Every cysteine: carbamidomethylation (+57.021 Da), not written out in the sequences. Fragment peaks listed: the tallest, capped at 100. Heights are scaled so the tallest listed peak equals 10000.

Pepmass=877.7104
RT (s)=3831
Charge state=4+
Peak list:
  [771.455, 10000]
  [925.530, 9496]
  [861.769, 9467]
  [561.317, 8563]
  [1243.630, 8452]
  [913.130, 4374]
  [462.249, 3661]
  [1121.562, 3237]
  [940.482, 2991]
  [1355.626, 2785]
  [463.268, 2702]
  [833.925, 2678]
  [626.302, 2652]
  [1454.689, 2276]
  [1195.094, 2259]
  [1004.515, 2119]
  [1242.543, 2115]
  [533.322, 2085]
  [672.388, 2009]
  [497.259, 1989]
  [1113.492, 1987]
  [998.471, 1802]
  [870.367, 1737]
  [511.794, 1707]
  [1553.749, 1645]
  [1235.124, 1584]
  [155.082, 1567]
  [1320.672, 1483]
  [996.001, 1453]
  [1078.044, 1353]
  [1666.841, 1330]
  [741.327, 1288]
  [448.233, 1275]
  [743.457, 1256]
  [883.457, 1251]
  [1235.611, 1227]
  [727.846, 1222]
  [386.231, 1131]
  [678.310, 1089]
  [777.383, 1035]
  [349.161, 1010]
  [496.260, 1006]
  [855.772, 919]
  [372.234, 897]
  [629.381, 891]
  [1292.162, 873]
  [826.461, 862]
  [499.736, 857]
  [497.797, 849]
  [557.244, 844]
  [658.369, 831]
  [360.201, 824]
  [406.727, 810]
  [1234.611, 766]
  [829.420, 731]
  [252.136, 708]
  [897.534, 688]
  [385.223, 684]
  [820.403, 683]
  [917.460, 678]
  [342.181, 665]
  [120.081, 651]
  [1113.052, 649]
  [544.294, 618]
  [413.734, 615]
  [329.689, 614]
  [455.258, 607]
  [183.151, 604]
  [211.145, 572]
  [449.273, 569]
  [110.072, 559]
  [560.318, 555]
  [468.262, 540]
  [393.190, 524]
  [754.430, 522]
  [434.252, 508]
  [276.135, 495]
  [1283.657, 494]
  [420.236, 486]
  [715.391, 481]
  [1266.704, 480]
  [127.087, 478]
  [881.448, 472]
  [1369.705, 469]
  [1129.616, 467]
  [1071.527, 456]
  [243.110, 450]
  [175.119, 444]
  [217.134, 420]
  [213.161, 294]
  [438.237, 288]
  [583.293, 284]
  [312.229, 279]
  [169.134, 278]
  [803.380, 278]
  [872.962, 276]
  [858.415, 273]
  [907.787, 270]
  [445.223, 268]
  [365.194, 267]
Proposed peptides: {"VPNHLPLPGPPFSFQNVLVVLEDKEDEHNAR": 0.99}
Calculated monoisotopic mass: 3506.7947 Da; Share of listed intensity explained: 89%; Bond coverage: 26 of 30; Measured neutral mass: 3506.812 Da
Ion assignments: 175.119 (y(1)) | 360.201 (y(3)) | 497.259 (y(4)) | 626.302 (y(5)) | 741.327 (y(6)) | 870.367 (y(7)) | 998.471 (y(8)) | 499.736 (y(8)^2+) | 1113.492 (y(9)) | 557.244 (y(9)^2+) | 1242.543 (y(10)) | 1355.626 (y(11)) | 678.310 (y(11)^2+) | 1454.689 (y(12)) | 727.846 (y(12)^2+) | 1553.749 (y(13)) | 777.383 (y(13)^2+) | 1666.841 (y(14)) | 833.925 (y(14)^2+) | 883.457 (y(15)^2+) | 940.482 (y(16)^2+) | 1004.515 (y(17)^2+) | 1078.044 (y(18)^2+) | 1121.562 (y(19)^2+) | 1195.094 (y(20)^2+) | 1243.630 (y(21)^2+) | 829.420 (y(21)^3+) | 1292.162 (y(22)^2+) | 861.769 (y(22)^3+) | 1320.672 (y(23)^2+) | 913.130 (y(24)^3+) | 448.233 (b(4)) | 561.317 (b(5)) | 658.369 (b(6)) | 329.689 (b(6)^2+) | 771.455 (b(7)) | 386.231 (b(7)^2+) | 925.530 (b(9)) | 463.268 (b(9)^2+) | 511.794 (b(10)^2+) | 560.318 (b(11)^2+) | 1266.704 (b(12)) | 996.001 (y(17)-NH3^2+) | 1113.052 (y(19)-NH3^2+) | 1234.611 (y(21)-H2O^2+) | 1235.124 (y(21)-NH3^2+) | 544.294 (b(5)-NH3) | 754.430 (b(7)-NH3) | 169.134 (a(2)) | 420.236 (a(4)) | 533.322 (a(5)) | 743.457 (a(7)) | 897.534 (a(9)) | 127.087 (int. PG-CO) | 155.082 (int. PG) | 183.151 (int. LP-CO) | 211.145 (int. LP) | 213.161 (int. VL) | 243.110 (int. QN) | 252.136 (int. PGP) | 276.135 (int. FQ) | 312.229 (int. VLV) | 342.181 (int. PPF) | 349.161 (int. PNH) | 365.194 (int. NHL) | 462.249 (int. PNHL) | 496.260 (int. PGPPF) | 583.293 (int. PGPPFS) | 672.388 (int. PNHLPL) | 110.072 (H immonium) | 120.081 (F immonium)

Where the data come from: The sample was taken from Homo sapiens. The enzyme used for digestion was trypsin. The technique used to fragment the peptides was HCD.